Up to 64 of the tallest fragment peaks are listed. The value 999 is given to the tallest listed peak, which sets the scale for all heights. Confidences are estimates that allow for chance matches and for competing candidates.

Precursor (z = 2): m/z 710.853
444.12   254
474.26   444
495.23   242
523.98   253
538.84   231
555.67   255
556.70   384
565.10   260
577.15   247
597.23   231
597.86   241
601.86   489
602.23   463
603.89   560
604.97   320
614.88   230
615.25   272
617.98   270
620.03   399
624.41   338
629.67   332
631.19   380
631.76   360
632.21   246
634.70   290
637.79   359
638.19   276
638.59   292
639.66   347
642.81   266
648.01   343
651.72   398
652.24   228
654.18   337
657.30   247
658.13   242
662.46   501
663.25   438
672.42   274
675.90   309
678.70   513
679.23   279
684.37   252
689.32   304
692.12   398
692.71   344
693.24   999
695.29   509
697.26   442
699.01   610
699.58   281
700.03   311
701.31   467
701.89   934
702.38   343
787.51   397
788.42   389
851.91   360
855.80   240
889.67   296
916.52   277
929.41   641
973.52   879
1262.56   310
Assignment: ASGCEGEDVVTLLK
Confidence: moderate
Peak identities:
474.26,y4
672.42,y6 +VV
787.51,y7 +D
916.52,y8 +E
973.52,y9 +G
1262.56,y12 +GCE
631.76,y12^2
701.89,p-H2O^2

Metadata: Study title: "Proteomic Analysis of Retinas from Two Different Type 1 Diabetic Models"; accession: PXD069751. The sample material stems from Mus musculus. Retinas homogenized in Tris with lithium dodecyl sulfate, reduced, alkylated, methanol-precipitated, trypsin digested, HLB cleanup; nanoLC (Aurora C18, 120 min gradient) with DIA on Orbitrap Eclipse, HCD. Conditions of this sample: material: retina. Cleavage enzyme: trypsin. Spectra from Orbitrap Eclipse, fragmentation method CID. The fragment scans are low resolution (about ±0.5 m/z).